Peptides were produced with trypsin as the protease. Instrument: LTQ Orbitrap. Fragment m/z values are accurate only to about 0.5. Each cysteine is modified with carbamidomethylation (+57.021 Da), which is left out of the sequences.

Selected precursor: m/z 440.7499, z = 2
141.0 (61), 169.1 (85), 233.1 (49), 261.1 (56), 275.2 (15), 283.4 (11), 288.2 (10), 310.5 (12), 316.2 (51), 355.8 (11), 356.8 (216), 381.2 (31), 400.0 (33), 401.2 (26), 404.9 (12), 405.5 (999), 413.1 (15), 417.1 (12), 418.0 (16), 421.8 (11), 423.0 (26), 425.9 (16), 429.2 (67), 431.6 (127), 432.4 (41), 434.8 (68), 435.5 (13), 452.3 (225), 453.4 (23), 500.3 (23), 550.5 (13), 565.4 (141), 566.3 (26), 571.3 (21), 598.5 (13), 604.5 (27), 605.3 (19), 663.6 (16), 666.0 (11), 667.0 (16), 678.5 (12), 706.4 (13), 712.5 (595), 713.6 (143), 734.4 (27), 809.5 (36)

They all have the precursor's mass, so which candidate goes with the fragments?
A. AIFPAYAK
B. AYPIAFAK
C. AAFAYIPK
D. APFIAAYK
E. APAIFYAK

Candidate D.

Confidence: high, 99%
Assignments:
y7++: 405.5
y6: 712.5
y4: 452.3
y6++: 356.8
y6 iso1: 713.6
y5: 565.4
precursor-H2O++: 431.6
b2: 169.1
b4: 429.2
a2: 141.0
b3: 316.2
y7: 809.5
y3: 381.2
b7: 734.4
a4: 401.2
y5 iso1: 566.3
b5: 500.3
y4 iso1: 453.4
b6: 571.3